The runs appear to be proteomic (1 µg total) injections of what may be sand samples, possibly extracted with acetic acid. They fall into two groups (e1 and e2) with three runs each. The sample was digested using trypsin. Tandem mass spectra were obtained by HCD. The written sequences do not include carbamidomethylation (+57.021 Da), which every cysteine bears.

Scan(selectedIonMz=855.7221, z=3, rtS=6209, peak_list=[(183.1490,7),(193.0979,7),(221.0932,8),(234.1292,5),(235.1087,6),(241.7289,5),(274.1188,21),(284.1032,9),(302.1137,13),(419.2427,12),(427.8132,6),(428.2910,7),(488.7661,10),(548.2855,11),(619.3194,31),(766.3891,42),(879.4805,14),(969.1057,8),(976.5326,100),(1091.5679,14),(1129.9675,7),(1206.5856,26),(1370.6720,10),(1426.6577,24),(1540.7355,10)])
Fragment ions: int(GY-CO) at 193.0979, int(GY) at 221.0932, int(FS) at 235.1087, a2+ at 274.1188, b2-H2O+ at 284.1032, b2+ at 302.1137, y3+ at 419.2427, y8++ at 488.7661, y4+ at 548.2855, y5+ at 619.3194, y6+ at 766.3891, y7+ at 879.4805, y8+ at 976.5326, y9+ at 1091.5679, y10+ at 1206.5856, y12+ at 1426.6577
Candidates:
* DWSANFSSMLGYDDPLFAELMR	good, 90%
PTMs: none
Formula: C115H165N27O36S2
Calculated monoisotopic mass: 2564.1352 Da
Precursor error: +3.6 ppm
Matched intensity: 84%
Observed mass: 2564.144 Da
Order taken from the database: D1-W2, S3-L10, G11-Y12, L20-R22